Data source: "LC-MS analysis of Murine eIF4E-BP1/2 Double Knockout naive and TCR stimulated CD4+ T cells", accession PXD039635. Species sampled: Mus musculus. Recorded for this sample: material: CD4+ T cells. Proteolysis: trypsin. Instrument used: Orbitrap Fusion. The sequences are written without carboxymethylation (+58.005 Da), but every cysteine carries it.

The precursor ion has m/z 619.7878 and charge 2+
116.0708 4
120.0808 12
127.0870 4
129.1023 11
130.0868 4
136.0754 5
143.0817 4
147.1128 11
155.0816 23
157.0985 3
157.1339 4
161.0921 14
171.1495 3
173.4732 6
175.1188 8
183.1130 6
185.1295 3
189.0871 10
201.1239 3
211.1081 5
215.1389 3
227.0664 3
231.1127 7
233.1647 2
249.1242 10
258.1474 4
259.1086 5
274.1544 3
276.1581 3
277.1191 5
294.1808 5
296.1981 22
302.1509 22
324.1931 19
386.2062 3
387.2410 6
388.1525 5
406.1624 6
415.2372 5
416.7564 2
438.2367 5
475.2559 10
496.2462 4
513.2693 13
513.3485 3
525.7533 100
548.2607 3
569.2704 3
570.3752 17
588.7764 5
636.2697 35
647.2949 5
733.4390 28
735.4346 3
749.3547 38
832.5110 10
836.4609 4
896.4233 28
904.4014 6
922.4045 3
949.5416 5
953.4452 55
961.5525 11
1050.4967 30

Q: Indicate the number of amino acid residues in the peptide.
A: Number of residues: 11.

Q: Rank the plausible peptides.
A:
1) TSPGFLCAQEK (almost certain)

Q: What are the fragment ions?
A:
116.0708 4 unassigned
120.0808 12 Imm-F
127.0870 4 PG-CO internal
129.1023 11 y1-H2O
130.0868 4 y1-NH3
136.0754 5 unassigned
143.0817 4 unassigned
147.1128 11 y1
155.0816 23 PG internal
157.0985 3 unassigned
157.1339 4 unassigned
161.0921 14 a2
171.1495 3 unassigned
173.4732 6 unassigned
175.1188 8 unassigned
183.1130 6 unassigned
185.1295 3 unassigned
189.0871 10 b2
201.1239 3 unassigned
211.1081 5 unassigned
215.1389 3 unassigned
227.0664 3 unassigned
231.1127 7 unassigned
233.1647 2 unassigned
249.1242 10 unassigned
258.1474 4 a3
259.1086 5 unassigned
274.1544 3 unassigned
276.1581 3 y2
277.1191 5 unassigned
294.1808 5 unassigned
296.1981 22 unassigned
302.1509 22 PGF internal
324.1931 19 unassigned
386.2062 3 y3-H2O
387.2410 6 unassigned
388.1525 5 unassigned
406.1624 6 unassigned
415.2372 5 PGFL internal
416.7564 2 unassigned
438.2367 5 unassigned
475.2559 10 y4
496.2462 4 unassigned
513.2693 13 unassigned
513.3485 3 unassigned
525.7533 100 y9 2+
548.2607 3 unassigned
569.2704 3 y10 2+
570.3752 17 unassigned
588.7764 5 unassigned
636.2697 35 y5
647.2949 5 unassigned
733.4390 28 unassigned
735.4346 3 unassigned
749.3547 38 y6
832.5110 10 unassigned
836.4609 4 unassigned
896.4233 28 y7
904.4014 6 unassigned
922.4045 3 unassigned
949.5416 5 unassigned
953.4452 55 y8
961.5525 11 unassigned
1050.4967 30 y9

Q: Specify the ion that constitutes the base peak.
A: m/z 525.7533, ion y9 2+, the last 9 residues (PGFLCAQEK), charge 2+.

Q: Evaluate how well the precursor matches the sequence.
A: Taking 619.7897 as the calculated m/z, the error equals -3.1 ppm.